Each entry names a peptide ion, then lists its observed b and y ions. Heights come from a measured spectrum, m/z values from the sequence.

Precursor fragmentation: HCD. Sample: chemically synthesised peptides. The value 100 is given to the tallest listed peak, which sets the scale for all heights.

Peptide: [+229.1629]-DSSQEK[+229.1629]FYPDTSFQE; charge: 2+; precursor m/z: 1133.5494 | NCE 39
(148.060,5.0) y1
(345.197,100.0) b1
(423.187,6.0) y3
(432.229,37.0) b2
(519.261,32.0) b3
(640.848,95.0) b7(2+)
(647.320,44.0) b4
(722.380,78.0) b8(2+)
(770.906,4.0) b9(2+)
(776.362,66.0) b5
(823.347,7.0) y7
(828.419,76.0) b10(2+)
(878.943,9.0) b11(2+)
(922.459,9.0) b12(2+)
(995.994,3.0) b13(2+)
(1133.620,31.0) b6
(1280.689,16.0) b7
(1443.752,6.0) b8

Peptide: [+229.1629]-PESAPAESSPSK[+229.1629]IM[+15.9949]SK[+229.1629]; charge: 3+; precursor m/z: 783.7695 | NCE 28
(456.266,1.0) b2
(614.335,2.0) b4
(632.889,2.0) y7(2+)
(719.921,1.0) y9(2+)
(784.442,100.0) y10(2+)
(813.941,1.0) b12(2+)
(868.487,2.0) y12(2+)

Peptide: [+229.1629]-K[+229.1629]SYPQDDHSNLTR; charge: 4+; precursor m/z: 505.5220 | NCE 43
(175.119,34.8) y1
(276.167,10.9) y2
(294.218,7.6) b1(2+)
(337.734,28.3) b2(2+)
(364.196,10.9) y6(2+)
(389.251,13.0) y3
(419.265,85.9) b3(2+)
(421.709,4.3) y7(2+)
(467.792,4.3) b4(2+)
(477.254,5.4) b8(3+)
(503.294,34.8) y4
(506.265,5.4) b9(3+)
(531.821,21.7) b5(2+)
(544.279,1.1) b10(3+)
(587.428,4.3) b1
(589.335,44.6) b6(2+)
(590.326,100.0) y5
(591.779,2.2) y10(2+)
(615.656,1.1) b12(3+)
(646.848,72.8) b7(2+)
(674.460,5.4) b2
(715.377,1.1) b8(2+)
(727.385,17.4) y6
(837.523,7.6) b3
(842.411,4.3) y7
(957.438,4.3) y8
(1182.550,2.2) y10

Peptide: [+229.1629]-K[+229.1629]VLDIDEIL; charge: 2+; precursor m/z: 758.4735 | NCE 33
(245.186,3.0) y2
(457.807,33.0) b4(2+)
(514.349,6.0) b5(2+)
(571.863,50.0) b6(2+)
(587.428,2.0) b1
(636.384,100.0) b7(2+)
(686.497,1.0) b2
(692.926,32.0) b8(2+)
(799.581,1.0) b3
(914.608,3.0) b4
(1027.692,1.0) b5
(1142.719,3.0) b6
(1271.761,5.0) b7

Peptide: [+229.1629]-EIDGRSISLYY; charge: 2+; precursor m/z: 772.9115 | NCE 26
(182.081,3.1) y1
(345.145,13.8) y2
(359.213,12.3) b1
(400.727,6.2) b5(2+)
(444.243,6.2) b6(2+)
(472.297,6.2) b2
(500.785,6.2) b7(2+)
(544.301,9.2) b8(2+)
(587.324,73.8) b3
(600.843,30.8) b9(2+)
(682.375,100.0) b10(2+)
(958.499,52.3) y8
(1000.562,1.5) b7
(1073.526,4.6) y9
(1186.610,9.2) y10
(1200.679,4.6) b9
(1363.742,1.5) b10

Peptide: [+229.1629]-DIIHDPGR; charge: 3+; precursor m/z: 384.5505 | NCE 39
(165.100,2.0) y3(2+)
(175.119,30.0) y1
(232.140,4.0) y2
(291.143,4.0) y5(2+)
(329.193,100.0) y3
(345.197,73.0) b1
(412.229,1.0) b5(2+)
(444.220,3.0) y4
(458.281,61.0) b2
(571.365,27.0) b3
(581.279,2.0) y5

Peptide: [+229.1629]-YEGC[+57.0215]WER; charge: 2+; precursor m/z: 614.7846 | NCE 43
(175.119,100.0) y1
(304.162,7.0) y2
(393.234,17.0) b1
(490.241,5.0) y3
(522.276,15.0) b2
(579.298,15.0) b3
(650.271,1.0) y4
(707.293,16.0) y5
(739.328,24.0) b4
(836.336,6.0) y6
(925.408,5.0) b5

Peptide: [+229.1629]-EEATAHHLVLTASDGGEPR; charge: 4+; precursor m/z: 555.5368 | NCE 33
(175.119,4.0) y1
(258.132,2.0) y5(2+)
(272.172,50.0) y2
(315.646,3.0) y6(2+)
(359.162,3.0) y7(2+)
(359.213,1.0) b1
(373.531,3.0) b8(3+)
(401.214,4.0) y3
(406.554,5.0) b9(3+)
(434.722,8.0) b6(2+)
(444.249,2.0) b10(3+)
(458.236,17.0) y4
(477.931,8.0) b11(3+)
(488.255,3.0) b2
(501.610,4.0) b12(3+)
(503.251,74.0) b7(2+)
(515.257,68.0) y5
(559.292,7.0) b3
(559.793,99.0) b8(2+)
(609.327,100.0) b9(2+)
(630.284,34.0) y6
(660.340,3.0) b4
(665.869,30.0) b10(2+)
(716.393,4.0) b11(2+)
(717.316,31.0) y7
(731.377,7.0) b5
(751.912,3.0) b12(2+)
(788.353,8.0) y8
(868.436,17.0) b6
(889.401,4.0) y9

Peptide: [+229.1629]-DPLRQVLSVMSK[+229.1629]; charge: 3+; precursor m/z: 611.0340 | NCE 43
(345.197,100.0) b1
(356.221,21.0) b4(2+)
(376.276,21.0) y1
(390.728,3.0) y5(2+)
(420.250,9.0) b5(2+)
(442.250,11.0) b2
(463.308,36.0) y2
(469.785,7.0) b6(2+)
(526.327,6.0) b7(2+)
(555.334,15.0) b3
(560.833,3.0) y8(2+)
(569.843,13.0) b8(2+)
(594.348,33.0) y3
(619.377,8.0) b9(2+)
(638.884,1.0) y9(2+)
(684.897,3.0) b10(2+)
(693.417,10.0) y4
(695.426,8.0) y10(2+)
(711.435,3.0) b4
(728.413,1.0) b11(2+)
(743.952,32.0) y11(2+)
(780.449,19.0) y5
(839.494,9.0) b5
(893.533,10.0) y6
(992.601,2.0) y7
(1120.660,2.0) y8
(1138.678,1.0) b8
(1237.747,1.0) b9

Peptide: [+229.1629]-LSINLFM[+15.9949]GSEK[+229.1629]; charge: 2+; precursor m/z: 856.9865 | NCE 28
(343.254,100.0) b1
(376.276,80.0) y1
(430.286,62.0) b2
(505.318,21.0) y2
(543.370,59.0) b3
(592.350,13.0) y3
(649.372,54.0) y4
(657.413,66.0) b4
(770.497,67.0) b5
(796.407,23.0) y5
(917.566,39.0) b6
(943.476,30.0) y6
(1056.560,11.0) y7
(1064.601,11.0) b7
(1170.603,20.0) y8
(1208.655,5.0) b9
(1283.687,4.0) y9
(1337.697,6.0) b10
(1370.719,18.0) y10

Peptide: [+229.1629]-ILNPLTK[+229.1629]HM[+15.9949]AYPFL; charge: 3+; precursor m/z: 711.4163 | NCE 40
(132.102,1.0) y1
(279.170,20.0) y2
(343.254,26.0) b1
(376.223,20.0) y3
(456.338,27.0) b2
(539.286,3.0) y4
(570.381,100.0) b3
(619.915,69.0) b7(2+)
(667.434,3.0) b4
(688.445,22.0) b8(2+)
(761.963,4.0) b9(2+)
(780.518,6.0) b5
(797.481,2.0) b10(2+)
(881.566,4.0) b6